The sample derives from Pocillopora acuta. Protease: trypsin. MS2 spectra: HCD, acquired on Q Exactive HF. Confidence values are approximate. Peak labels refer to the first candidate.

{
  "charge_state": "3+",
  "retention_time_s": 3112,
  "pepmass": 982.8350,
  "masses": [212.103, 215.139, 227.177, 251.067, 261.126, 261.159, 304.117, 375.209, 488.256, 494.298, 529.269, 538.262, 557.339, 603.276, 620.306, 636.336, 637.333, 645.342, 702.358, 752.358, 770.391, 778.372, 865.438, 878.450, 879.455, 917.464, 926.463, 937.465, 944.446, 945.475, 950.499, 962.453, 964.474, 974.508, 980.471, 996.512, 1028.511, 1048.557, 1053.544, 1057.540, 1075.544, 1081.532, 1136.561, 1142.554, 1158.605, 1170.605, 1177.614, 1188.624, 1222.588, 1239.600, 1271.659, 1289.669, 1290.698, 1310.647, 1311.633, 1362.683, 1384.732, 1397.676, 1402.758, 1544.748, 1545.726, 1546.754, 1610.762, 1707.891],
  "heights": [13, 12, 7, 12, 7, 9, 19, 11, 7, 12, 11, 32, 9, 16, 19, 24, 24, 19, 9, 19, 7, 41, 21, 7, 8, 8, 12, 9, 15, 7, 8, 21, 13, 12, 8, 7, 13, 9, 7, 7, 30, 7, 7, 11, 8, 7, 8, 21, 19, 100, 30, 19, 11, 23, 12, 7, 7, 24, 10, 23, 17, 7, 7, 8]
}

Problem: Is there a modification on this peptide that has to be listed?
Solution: None to report.

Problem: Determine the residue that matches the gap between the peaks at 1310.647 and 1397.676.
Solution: Gap of 87.029 observed, consistent with residue mass 87.032 for serine (S).

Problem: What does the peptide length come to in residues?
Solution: 26 residues in total.

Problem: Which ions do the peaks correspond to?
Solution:
m/z 261.159: y2 +NK
m/z 538.262: y4 +YN
m/z 637.333: y5 +V
m/z 752.358: y6 +D
m/z 865.438: y7 +L
m/z 1028.511: y8 +Y
m/z 1142.554: y9 +N
m/z 1239.600: y10 +P
m/z 620.306: y10^2+
m/z 1310.647: y11 +A
m/z 1397.676: y12 +S
m/z 1544.748: y13 +F
m/z 1158.605: y20^2+
m/z 778.372: b7
m/z 962.453: b9 +PS
m/z 1075.544: b10 +L
m/z 1188.624: b11 +I
m/z 1289.669: b12 +T
m/z 645.342: b12^2+
m/z 1402.758: b13 +I
m/z 1707.891: b16 +FSA
m/z 261.126: y4-NH3^2+
m/z 1222.588: y10-NH3
m/z 944.446: b9-H2O
m/z 1057.540: b10-H2O
m/z 529.269: b10-H2O^2+
m/z 1170.605: b11-H2O
m/z 1271.659: b12-H2O
m/z 636.336: b12-H2O^2+
m/z 1384.732: b13-H2O
m/z 212.103: internal PN
m/z 215.139: internal IT
m/z 227.177: internal LI
m/z 603.276: internal PNYLD

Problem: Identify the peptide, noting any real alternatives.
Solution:
- KSQETGFPSLITIFSAPNYLDVYNNK (confidence 99%)

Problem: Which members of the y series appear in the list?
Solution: y2, y4, y5, y6, y7, y8, y9, y10, y11, y12, y13 and y20.

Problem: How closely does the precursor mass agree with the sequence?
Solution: The expected m/z is 982.8343, making the error +0.7 ppm.

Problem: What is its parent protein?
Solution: Serine/threonine-protein phosphatase (pdam_00017785, A0A3M6UNL7, Pocillopora damicornis), residues 290 to 315 (not unique: other genes encoding it, 1).